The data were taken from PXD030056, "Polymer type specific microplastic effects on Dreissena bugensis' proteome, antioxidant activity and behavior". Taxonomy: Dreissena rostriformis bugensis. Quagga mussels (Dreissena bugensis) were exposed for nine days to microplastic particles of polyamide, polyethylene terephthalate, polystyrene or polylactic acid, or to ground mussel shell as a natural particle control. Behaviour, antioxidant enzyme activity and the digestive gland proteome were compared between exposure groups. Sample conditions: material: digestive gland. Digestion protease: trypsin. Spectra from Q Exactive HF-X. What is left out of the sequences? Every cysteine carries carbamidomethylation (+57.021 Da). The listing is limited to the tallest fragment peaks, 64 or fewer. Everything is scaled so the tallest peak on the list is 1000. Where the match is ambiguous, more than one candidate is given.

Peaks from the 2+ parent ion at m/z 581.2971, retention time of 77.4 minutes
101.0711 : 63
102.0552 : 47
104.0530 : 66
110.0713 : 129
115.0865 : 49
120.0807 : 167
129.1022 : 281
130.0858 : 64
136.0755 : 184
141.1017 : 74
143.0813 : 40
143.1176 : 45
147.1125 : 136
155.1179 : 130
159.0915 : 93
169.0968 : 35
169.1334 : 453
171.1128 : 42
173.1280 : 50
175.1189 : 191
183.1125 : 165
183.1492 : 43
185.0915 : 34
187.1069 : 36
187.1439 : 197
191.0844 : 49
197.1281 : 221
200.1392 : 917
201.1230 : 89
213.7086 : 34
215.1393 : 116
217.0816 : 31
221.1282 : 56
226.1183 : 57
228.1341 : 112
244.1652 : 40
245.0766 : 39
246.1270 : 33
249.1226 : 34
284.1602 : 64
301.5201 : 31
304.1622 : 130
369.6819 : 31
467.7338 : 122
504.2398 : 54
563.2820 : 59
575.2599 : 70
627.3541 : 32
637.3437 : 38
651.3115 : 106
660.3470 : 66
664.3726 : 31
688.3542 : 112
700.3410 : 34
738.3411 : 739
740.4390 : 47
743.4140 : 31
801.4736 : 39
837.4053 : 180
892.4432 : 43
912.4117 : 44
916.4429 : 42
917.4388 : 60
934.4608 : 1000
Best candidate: NIPVSFAEER (99%)
Modified residues: none | Formula: C51H80N14O17 | Theoretical neutral mass: 1160.5826 Da | Error: -2.5 ppm | Bond coverage: 7 of 9 | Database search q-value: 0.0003 | Source protein: Coiled-coil domain-containing protein 81 (DPMN_044994, A0A9D4D481) | Residues: 487-496 | Precursor neutral mass: 1160.580 Da | Residues whose order the peaks leave open: N1-I2, A7-E8
Fragment assignments: 934.4608 = y8+; 200.1392 = a2+; 738.3411 = y6+; 169.1334 = internal-PV-CO; 197.1281 = internal-PV; 175.1189 = y1+; 837.4053 = y7+; 120.0807 = immonium F; 304.1622 = y2+; 467.7338 = y8++; 228.1341 = b2+; 651.3115 = y5+; 284.1602 = internal-PVS; 917.4388 = y8-NH3+; 504.2398 = y4+; 102.0552 = immonium E; 916.4429 = y8-H2O+; 187.1069 = internal-VS; 169.0968 = internal-VS-H2O